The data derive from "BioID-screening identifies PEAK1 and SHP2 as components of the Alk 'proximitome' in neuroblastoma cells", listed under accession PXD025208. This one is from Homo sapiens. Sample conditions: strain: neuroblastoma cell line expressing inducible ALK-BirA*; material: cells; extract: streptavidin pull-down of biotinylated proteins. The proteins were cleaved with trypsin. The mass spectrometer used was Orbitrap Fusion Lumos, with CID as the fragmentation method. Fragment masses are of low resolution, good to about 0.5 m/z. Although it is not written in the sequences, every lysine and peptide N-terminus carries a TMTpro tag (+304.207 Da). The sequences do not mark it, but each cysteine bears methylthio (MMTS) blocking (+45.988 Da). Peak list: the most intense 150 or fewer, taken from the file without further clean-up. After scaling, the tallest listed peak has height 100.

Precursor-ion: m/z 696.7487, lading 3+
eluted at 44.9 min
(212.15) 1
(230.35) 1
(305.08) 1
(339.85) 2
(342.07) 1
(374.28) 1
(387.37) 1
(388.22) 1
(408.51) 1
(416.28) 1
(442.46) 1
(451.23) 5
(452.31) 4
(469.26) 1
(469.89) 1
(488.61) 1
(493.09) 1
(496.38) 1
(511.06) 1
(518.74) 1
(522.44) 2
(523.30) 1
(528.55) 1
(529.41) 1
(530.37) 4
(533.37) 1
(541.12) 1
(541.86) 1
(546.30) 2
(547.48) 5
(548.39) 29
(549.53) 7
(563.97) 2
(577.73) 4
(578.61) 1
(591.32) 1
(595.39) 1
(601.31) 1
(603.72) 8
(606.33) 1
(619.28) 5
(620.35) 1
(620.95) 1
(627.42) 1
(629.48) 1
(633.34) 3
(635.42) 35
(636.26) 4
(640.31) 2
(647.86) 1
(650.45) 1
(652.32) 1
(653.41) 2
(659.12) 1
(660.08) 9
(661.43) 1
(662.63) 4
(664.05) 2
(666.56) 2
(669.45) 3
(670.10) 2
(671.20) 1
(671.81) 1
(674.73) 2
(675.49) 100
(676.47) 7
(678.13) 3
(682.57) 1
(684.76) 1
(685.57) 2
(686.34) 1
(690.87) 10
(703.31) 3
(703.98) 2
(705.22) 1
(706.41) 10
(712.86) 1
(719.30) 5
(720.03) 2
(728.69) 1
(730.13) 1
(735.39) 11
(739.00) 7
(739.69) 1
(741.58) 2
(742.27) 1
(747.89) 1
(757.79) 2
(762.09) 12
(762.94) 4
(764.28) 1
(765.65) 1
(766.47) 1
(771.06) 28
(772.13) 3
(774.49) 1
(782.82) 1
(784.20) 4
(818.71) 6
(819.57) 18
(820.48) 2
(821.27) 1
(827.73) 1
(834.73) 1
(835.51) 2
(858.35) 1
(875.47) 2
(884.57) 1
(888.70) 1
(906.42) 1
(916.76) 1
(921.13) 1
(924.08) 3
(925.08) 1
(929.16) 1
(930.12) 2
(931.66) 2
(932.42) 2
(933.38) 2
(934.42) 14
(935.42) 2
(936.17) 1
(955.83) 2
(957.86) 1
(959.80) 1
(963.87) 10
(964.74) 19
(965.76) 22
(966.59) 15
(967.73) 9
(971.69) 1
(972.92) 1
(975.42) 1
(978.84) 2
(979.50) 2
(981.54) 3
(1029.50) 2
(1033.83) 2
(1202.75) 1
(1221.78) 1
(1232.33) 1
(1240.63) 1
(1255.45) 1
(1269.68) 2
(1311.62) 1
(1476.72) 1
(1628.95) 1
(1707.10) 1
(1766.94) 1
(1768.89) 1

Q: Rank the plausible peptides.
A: M(ox)KGNVDISAPK [firm]

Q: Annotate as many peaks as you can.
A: 451.23 is y1 | 548.39 is y2 | 619.28 is y3 | 706.41 is y4 | 934.42 is y6 | 577.73 is b5(2+) | 1269.68 is b6 | 635.42 is b6(2+) | 735.39 is b8(2+) | 771.06 is b9(2+) | 530.37 is y2-18 | 762.09 is b9-18(2+) | 819.57 is y5 or b10(2+) | 690.87 is precursor-18(3+) | 549.53 is y2 M+1 | 620.35 is y3 M+1 | 935.42 is y6 M+1

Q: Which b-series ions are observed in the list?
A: b5, b6, b8 and b9.